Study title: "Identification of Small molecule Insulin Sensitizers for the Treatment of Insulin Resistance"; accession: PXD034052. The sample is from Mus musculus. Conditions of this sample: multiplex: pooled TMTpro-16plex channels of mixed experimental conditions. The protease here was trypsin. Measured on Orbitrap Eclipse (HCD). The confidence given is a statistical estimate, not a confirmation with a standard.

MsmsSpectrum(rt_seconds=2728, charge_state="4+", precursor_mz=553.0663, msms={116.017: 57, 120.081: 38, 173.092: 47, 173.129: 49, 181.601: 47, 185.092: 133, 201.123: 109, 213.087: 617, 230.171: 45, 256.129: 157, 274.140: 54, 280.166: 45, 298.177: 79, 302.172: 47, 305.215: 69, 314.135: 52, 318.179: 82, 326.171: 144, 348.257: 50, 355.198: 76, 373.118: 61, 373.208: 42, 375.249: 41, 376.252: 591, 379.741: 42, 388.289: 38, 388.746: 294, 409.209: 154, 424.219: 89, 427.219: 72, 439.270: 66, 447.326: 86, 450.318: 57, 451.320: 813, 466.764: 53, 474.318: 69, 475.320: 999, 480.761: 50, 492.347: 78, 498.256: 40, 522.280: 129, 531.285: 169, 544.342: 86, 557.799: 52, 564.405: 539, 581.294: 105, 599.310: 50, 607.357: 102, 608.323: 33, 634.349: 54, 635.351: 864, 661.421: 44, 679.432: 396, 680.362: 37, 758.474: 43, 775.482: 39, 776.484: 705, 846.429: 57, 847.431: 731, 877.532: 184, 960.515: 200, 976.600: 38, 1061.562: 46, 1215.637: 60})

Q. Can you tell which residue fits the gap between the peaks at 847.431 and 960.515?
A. The gap is 113.084, which matches leucine or isoleucine (L/I), residue mass 113.084.

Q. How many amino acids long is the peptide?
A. It has 15 residues.

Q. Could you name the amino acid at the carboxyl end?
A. Lysine [K].

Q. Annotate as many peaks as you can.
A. 451.320 [y1 +K[+304.2071]], 564.405 [y2 +L], 679.432 [y3 +D], 776.484 [y4 +P], 388.746 [y4++], 877.532 [y5 +T], 439.270 [y5++], 976.600 [y6 +V], 376.252 [b1 +[+304.2071]-A], 475.320 [b2 +V], 635.351 [b3 +C[+57.0215]], 847.431 [b5 +PD], 960.515 [b6 +I], 1061.562 [b7 +T], 661.421 [y3-H2O], 758.474 [y4-H2O], 379.741 [y4-H2O++], 1215.637 [b9-H2O], 348.257 [a1], 447.326 [a2], 607.357 [a3], 173.092 [int(TA)], 173.129 [int(TV-CO)], 185.092 [int(PD-CO)], 201.123 [int(TV)], 213.087 [int(PD)], 256.129 [int(TAT-H2O)], 274.140 [int(TAT)], 280.166 [int(VTP-H2O)], 298.177 [int(VTP)], 302.172 [int(TVT)], 314.135 [int(TPD)], 326.171 [int(PDI)], 373.118 [int(C[+57.0215]PD)], 373.208 [int(TATV)], 427.219 [int(PDIT)], 498.256 [int(PDITA)], 305.215 [tag ion]

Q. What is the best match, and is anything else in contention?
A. [+304.2071]-AVC[+57.0215]PDITATVTPDLK[+304.2071], 0.99

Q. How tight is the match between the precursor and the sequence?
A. theoretical_mz=553.0653; error=+1.8 ppm.

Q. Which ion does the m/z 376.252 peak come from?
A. The m/z 376.252 peak is b1, meaning the first residue (A), charge 1+.